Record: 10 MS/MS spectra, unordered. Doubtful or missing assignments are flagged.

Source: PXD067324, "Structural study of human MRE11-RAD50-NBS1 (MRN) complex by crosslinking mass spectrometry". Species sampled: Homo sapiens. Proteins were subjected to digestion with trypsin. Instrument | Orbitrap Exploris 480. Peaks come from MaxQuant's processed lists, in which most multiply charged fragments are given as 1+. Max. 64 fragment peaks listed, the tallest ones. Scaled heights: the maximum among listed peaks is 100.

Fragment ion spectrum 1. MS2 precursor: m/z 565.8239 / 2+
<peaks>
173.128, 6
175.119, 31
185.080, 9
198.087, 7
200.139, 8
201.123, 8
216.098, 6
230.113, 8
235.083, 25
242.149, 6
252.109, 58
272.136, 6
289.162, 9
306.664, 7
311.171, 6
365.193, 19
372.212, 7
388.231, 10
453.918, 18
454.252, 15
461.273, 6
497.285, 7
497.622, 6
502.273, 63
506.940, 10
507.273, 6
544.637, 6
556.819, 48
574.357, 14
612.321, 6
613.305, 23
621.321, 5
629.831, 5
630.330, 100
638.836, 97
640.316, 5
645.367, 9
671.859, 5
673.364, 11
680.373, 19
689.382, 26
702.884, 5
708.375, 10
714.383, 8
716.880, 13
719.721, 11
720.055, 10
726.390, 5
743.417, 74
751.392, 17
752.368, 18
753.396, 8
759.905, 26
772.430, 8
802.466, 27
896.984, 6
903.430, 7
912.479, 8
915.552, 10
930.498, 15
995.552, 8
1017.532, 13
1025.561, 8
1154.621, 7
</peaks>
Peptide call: QSIIDLK[+57.0215]EK - 0.35
Peaks accounted for: b2-H2O+ at 198.087, b2+ at 216.098, b3-H2O+ at 311.171, y3+ at 461.273, parent-H2O++ at 556.819, y4+ at 574.357, y5+ at 689.382, y6+ at 802.466, y7+ at 915.552

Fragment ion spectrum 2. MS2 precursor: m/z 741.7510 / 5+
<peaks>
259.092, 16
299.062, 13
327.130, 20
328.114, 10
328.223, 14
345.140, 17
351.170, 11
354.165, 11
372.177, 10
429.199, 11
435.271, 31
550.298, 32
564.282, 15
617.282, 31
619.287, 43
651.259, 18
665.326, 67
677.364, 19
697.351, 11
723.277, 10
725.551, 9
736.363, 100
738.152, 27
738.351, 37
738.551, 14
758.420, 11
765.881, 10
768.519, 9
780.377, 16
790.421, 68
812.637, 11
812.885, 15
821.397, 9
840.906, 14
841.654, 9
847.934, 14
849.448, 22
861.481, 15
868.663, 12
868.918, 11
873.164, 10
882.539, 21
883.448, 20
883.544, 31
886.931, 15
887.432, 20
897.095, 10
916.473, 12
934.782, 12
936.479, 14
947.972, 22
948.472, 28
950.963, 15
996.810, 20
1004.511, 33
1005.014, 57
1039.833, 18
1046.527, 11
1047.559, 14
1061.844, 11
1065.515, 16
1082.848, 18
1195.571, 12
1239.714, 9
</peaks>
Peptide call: NTELEEWLRQEM[+15.9949]EVQNQHAKEESLADDLFR with an M+1 precursor - 0.65; else NTELEEW[+15.9949]LRQEMEVQNQHAKEESLADDLFR with an M+1 precursor - 0.30
The fragments leave the site open.
Source protein: Nibrin (NBN, O60934)
Organism: Homo sapiens
Peaks accounted for, assuming the first: b3-H2O+ at 327.130, b3-NH3+ at 328.114, b3+ at 345.140, internal ELE-H2O at 354.165, internal ELE at 372.177, y3+ at 435.271, y4+ at 550.298, y5+ at 665.326, y12++ at 697.351, y6+ at 736.363, parent-NH3^5 at 738.152, parent-NH3^5 M+1 at 738.351, parent-NH3^5 M+2 at 738.551, y13++ at 765.881, y14-NH3++ at 821.397, y7+ at 849.448, y15++ at 886.931, y15++ M+1 at 887.432, y22+++ at 897.095, y23+++ at 934.782, y8+ at 936.479, y16++ at 950.963, y24+++ at 996.810, y25+++ at 1039.833, y9+ at 1065.515, y26+++ at 1082.848

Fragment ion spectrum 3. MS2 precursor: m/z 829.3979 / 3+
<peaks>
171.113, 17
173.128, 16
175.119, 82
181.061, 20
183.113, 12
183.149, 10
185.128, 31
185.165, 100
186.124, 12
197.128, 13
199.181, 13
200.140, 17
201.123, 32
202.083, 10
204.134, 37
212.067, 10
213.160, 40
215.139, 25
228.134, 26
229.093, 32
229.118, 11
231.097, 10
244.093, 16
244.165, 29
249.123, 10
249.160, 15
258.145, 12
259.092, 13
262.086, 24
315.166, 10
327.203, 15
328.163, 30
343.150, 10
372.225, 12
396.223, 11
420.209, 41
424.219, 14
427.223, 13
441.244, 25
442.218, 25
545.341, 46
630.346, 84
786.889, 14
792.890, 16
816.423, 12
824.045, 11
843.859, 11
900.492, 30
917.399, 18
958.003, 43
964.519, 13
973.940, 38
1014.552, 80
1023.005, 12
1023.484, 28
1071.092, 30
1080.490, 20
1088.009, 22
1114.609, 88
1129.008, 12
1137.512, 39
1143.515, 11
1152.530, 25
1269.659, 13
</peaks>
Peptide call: VLNNVIFC[+57.0215]HQEDSNWPLSEGK - 0.99
Mods: carbamidomethylation on C8
Calculated monoisotopic mass: 2485.1696 Da
Precursor mass error: +0.9 ppm
Share of listed intensity explained: 37%
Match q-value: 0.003
Source protein: DNA repair protein RAD50 (RAD50, Q92878)
Organism: Homo sapiens
Peaks accounted for: a2+ at 185.165, y2-H2O+ at 186.124, y2+ at 204.134, b2+ at 213.160, y5-H2O++ at 258.145, y3-H2O+ at 315.166, b3+ at 327.203, internal NNV at 328.163, y4+ at 420.209, b4-NH3+ at 424.219, b4+ at 441.244, y6+ at 630.346, y7+ at 816.423, y14++ at 843.859, y15++ at 917.399, y16++ at 973.940, y17++ at 1023.484, y18++ at 1080.490, y19-NH3++ at 1129.008, y19++ at 1137.512

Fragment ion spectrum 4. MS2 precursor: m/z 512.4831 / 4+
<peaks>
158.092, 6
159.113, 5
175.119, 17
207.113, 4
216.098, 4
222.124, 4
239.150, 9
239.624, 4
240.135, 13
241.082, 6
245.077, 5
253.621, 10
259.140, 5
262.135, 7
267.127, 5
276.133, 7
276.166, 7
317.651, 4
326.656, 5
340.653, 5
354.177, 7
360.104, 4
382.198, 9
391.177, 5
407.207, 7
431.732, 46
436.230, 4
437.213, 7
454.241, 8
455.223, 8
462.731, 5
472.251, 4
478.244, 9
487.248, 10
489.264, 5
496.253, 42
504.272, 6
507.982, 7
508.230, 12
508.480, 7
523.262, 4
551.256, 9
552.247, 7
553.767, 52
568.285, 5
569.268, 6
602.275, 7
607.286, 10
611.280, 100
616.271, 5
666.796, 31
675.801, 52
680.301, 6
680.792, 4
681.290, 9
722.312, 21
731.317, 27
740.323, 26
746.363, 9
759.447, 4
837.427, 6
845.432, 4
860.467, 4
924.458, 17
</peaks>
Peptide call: QKNTNE[-18.0106]EDDEVREAMTR - 0.40; else QKNT[-18.0106]NEEDDEVREAMTR - 0.40
The fragments leave the site open.
Source protein: Double-strand break repair protein MRE11 (MRE11, P49959)
Organism: Homo sapiens
Peaks accounted for, assuming the first: y1-NH3+ at 158.092, y1+ at 175.119, internal NT at 216.098, b2-H2O+ at 239.150, y4++ at 239.624, b2-NH3+ at 240.135, internal E[-18.0106]E at 241.082, internal ED at 245.077, y2-NH3+ at 259.140, y2+ at 276.166, b6-NH3++ at 340.653, b3-NH3+ at 354.177, internal EDD at 360.104, y6++ at 382.198, y3+ at 407.207, y7++ at 431.732, b4-H2O+ at 454.241, b4-NH3+ at 455.223, b4+ at 472.251, y4+ at 478.244, y8-H2O++ at 487.248, y8++ at 496.253, parent-H2O++++ at 507.982, parent-NH3++++ at 508.230, parent-NH3++++ M+1 at 508.480, y9++ at 553.767, b5-H2O+ at 568.285, b5-NH3+ at 569.268, y10-H2O++ at 602.275, y5+ at 607.286, y10++ at 611.280, y11-H2O++ at 666.796, y11++ at 675.801, b6-NH3+ at 680.301, y12-H2O++ at 722.312, y12++ at 731.317, y6-NH3+ at 746.363, y7-NH3+ at 845.432

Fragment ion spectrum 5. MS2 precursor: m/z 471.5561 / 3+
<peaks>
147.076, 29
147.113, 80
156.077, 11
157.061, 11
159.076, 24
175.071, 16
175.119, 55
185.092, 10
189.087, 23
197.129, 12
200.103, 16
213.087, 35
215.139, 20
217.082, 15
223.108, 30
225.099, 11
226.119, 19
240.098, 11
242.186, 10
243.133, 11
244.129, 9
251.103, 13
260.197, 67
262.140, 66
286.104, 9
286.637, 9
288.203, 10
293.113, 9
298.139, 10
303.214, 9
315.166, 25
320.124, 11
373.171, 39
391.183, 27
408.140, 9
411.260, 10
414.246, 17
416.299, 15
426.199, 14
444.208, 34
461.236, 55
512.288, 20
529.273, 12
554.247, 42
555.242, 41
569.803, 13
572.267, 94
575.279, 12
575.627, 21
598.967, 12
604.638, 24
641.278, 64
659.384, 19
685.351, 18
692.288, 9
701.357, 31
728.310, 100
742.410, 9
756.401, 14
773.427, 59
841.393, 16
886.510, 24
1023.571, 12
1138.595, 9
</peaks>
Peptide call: [+57.0215]-KEEQLSSYEDK - 0.50; else K[+57.0215]EEQLSSYEDK - 0.20
The fragments leave the site open.
Peaks accounted for, assuming the first: internal SS-CO at 147.076, y1+ at 147.113, internal SS-H2O at 157.061, internal SS at 175.071, internal SY-CO at 223.108, y2-H2O+ at 244.129, internal SY at 251.103, y2+ at 262.140, b4++ at 286.637, internal YE at 293.113, b2-NH3+ at 298.139, b2+ at 315.166, y3-H2O+ at 373.171, y3+ at 391.183, internal YED at 408.140, b3-H2O+ at 426.199, b3+ at 444.208, y4+ at 554.247, b4-NH3+ at 555.242, b4+ at 572.267, y5+ at 641.278, b5+ at 685.351, y6+ at 728.310, y7+ at 841.393

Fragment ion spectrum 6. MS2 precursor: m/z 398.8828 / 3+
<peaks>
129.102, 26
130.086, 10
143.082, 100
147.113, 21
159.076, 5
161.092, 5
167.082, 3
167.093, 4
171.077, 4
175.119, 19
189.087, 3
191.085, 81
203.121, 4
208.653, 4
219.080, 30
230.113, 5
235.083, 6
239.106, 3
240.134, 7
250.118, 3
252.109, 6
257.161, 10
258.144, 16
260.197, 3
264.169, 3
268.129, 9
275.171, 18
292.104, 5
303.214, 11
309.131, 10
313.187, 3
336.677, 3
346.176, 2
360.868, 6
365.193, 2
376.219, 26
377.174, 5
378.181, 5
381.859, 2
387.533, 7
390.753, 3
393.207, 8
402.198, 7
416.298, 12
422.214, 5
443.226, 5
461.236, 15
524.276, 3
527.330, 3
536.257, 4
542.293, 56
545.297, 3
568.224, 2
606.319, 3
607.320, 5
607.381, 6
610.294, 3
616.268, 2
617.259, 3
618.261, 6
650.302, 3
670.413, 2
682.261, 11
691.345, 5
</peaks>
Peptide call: no confident match

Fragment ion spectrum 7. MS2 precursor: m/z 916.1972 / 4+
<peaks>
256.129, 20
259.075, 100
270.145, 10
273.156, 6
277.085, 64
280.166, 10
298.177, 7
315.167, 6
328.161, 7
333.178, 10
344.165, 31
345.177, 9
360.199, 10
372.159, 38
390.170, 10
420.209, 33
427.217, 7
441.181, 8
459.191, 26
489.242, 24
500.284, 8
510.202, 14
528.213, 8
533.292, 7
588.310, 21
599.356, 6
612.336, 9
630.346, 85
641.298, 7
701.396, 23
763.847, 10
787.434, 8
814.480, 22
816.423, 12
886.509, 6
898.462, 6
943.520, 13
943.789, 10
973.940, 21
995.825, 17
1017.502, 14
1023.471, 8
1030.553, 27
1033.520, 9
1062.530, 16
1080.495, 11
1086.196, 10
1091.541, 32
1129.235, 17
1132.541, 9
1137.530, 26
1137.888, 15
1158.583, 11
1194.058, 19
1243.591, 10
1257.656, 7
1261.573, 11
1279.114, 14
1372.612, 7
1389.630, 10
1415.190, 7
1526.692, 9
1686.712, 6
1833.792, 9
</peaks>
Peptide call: EM[+15.9949]ISSLGVSK[+57.0215]AVLNNVIFC[+57.0215]HQEDSNWPLSEGK - 0.70
Peaks accounted for: b2-H2O+ at 259.075, internal SK[+57.0215] at 273.156, b2+ at 277.085, internal PLS-H2O at 280.166, internal PLS at 298.177, y3-H2O+ at 315.167, internal NNV at 328.161, y3+ at 333.178, internal SSLG at 345.177, b3-H2O+ at 372.159, b3+ at 390.170, y4+ at 420.209, internal PLSE at 427.217, b4-H2O+ at 459.191, y5+ at 533.292, y6-H2O+ at 612.336, y6+ at 630.346, y13++ at 763.847, y7+ at 816.423, y24+++ at 943.789, y16++ at 973.940, y26+++ at 995.825, y9+ at 1017.502, y17++ at 1023.471, y27+++ at 1033.520, y28+++ at 1062.530, y18++ at 1080.495, y29+++ at 1091.541, y30+++ at 1129.235, b11-H2O+ at 1158.583, y20++ at 1194.058, y21++ at 1243.591, b12-H2O+ at 1257.656, y11+ at 1261.573, y22++ at 1279.114, y12-NH3+ at 1372.612, y12+ at 1389.630, y24++ at 1415.190, y13+ at 1526.692, y14+ at 1686.712, y15+ at 1833.792

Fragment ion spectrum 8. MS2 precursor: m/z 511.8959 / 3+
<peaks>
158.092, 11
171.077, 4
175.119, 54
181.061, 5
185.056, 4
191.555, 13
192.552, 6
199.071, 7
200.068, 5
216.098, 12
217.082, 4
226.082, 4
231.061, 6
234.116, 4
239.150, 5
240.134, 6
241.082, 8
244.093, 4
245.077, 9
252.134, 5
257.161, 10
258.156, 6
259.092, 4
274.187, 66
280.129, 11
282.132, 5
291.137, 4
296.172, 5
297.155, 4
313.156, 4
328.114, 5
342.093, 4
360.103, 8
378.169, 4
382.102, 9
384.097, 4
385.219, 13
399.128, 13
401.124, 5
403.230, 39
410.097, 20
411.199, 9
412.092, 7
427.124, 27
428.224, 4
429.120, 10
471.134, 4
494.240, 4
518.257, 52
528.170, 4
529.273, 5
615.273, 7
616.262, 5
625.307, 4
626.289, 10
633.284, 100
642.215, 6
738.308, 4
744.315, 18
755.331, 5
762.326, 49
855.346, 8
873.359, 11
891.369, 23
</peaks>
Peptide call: QK[+57.0215]NTNEEDDEVR - 0.40; else [+57.0215]-QKNTNEEDDEVR - 0.35
The fragments leave the site open.
Peaks accounted for, assuming the first: y1-NH3+ at 158.092, y1+ at 175.119, internal NT at 216.098, internal ED-CO at 217.082, internal NE-H2O at 226.082, internal DD at 231.061, internal EE-H2O at 241.082, internal NE at 244.093, internal ED at 245.077, y2-NH3+ at 257.161, internal EE at 259.092, y2+ at 274.187, b2-H2O+ at 296.172, b2-NH3+ at 297.155, b5-H2O++ at 313.156, internal EDD-H2O at 342.093, internal EDD at 360.103, b6-NH3++ at 378.169, y3-H2O+ at 385.219, y3+ at 403.230, b3-NH3+ at 411.199, b3+ at 428.224, y4+ at 518.257, b4+ at 529.273, y5-H2O+ at 615.273, y5-NH3+ at 616.262, b5-H2O+ at 625.307, b5-NH3+ at 626.289, y5+ at 633.284, y6-H2O+ at 744.315, b6-NH3+ at 755.331, y6+ at 762.326, y7-H2O+ at 873.359, y7+ at 891.369

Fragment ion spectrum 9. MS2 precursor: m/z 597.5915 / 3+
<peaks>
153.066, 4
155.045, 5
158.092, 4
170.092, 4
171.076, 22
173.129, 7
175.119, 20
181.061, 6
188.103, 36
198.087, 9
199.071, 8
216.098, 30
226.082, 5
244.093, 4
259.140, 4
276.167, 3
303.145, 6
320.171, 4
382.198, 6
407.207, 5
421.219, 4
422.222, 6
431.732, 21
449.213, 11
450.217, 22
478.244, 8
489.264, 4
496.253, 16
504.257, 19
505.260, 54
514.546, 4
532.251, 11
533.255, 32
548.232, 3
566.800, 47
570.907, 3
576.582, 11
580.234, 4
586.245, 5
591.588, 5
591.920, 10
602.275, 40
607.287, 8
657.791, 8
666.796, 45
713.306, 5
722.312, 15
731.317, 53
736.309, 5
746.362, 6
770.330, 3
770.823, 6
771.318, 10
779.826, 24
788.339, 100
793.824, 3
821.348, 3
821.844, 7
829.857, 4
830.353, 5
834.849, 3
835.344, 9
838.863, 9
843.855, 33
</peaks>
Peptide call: NTNEED[-18.0106]DEVREAMTR - 0.45; else NTNEEDD[-18.0106]EVREAMTR - 0.45
The fragments leave the site open.
Source protein: Double-strand break repair protein MRE11 (MRE11, P49959)
Organism: Homo sapiens
Peaks accounted for, assuming the first: y1-NH3+ at 158.092, y1+ at 175.119, a2+ at 188.103, b2-H2O+ at 198.087, b2-NH3+ at 199.071, b2+ at 216.098, internal NE-H2O at 226.082, internal NE at 244.093, y2-NH3+ at 259.140, y2+ at 276.167, y6++ at 382.198, y3+ at 407.207, y7++ at 431.732, y4+ at 478.244, y8++ at 496.253, parent-H2O+++ at 591.588, parent-NH3+++ at 591.920, y10++ at 602.275, y5+ at 607.287, y11-H2O++ at 657.791, y11++ at 666.796, y12-H2O++ at 722.312, y12++ at 731.317, y6-NH3+ at 746.362, y13-NH3++ at 779.826, y13++ at 788.339, y14-H2O++ at 829.857, y14-NH3++ at 830.353, y14++ at 838.863

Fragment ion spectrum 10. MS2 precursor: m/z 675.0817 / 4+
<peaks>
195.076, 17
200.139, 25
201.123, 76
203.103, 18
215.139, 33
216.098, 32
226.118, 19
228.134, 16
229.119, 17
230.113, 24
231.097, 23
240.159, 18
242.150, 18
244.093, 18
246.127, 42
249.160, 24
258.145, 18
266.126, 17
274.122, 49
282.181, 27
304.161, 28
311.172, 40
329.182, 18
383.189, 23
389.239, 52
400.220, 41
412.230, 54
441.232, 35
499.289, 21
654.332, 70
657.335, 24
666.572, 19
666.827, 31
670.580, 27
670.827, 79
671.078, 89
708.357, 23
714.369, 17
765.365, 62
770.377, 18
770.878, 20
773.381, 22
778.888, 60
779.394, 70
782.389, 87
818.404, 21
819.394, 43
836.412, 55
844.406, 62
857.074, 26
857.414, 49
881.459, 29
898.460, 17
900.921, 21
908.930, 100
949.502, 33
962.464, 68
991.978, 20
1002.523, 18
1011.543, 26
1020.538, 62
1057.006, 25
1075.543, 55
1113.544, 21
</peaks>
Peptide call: KNTELEEWLRQEMEVQNQH[+57.0215]AK - 0.35
Peaks accounted for: y2-H2O+ at 200.139, y2-NH3+ at 201.123, b2-NH3+ at 226.118, y6-NH3++ at 383.189, y3+ at 412.230, y7++ at 441.232, y5+ at 654.332, parent-H2O++++ at 670.580, parent-NH3++++ at 670.827, parent-NH3++++ M+1 at 671.078, b11++ at 714.369, y6-NH3+ at 765.365, b12-NH3++ at 770.377, b12-NH3++ M+1 at 770.878, b12++ at 778.888, b12++ M+1 at 779.394, y6+ at 782.389, b7+ at 844.406, y20+++ at 857.074, y20+++ M+1 at 857.414, y7+ at 881.459, b14++ at 908.930, y15++ at 991.978